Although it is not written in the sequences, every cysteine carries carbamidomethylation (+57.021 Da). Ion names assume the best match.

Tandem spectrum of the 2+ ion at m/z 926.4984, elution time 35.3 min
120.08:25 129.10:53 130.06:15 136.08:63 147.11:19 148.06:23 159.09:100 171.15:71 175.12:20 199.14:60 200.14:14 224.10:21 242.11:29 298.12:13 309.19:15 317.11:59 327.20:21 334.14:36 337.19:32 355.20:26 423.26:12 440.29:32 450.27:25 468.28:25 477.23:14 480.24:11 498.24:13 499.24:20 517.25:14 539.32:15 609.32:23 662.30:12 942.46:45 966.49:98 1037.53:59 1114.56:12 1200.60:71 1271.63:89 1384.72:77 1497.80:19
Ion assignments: 175.12 (y1), 966.49 (y8), 1037.53 (y9), 1200.60 (y10), 1271.63 (y11), 1384.72 (y12), 1497.80 (y13), 242.11 (b3), 355.20 (b4), 468.28 (b5), 224.10 (b3-H2O), 337.19 (b4-H2O), 450.27 (b5-H2O), 327.20 (a4), 440.29 (a5), 136.08 (imm Y)
Sequences that fit:
  GPSLIIAYAPCINHGLR	99%
PTMs: only the fixed ones
Calculated mass: 1850.9825 Da
Precursor mass error: -0.1 ppm
Intensity explained: 51%
Bond coverage: 8 of 16
Precursor neutral mass: 1850.982 Da
Order taken from the database: G1-S3, P10-L16

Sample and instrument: Proteins were digested with trypsin. MS2 spectra: HCD, acquired on Q Exactive HF.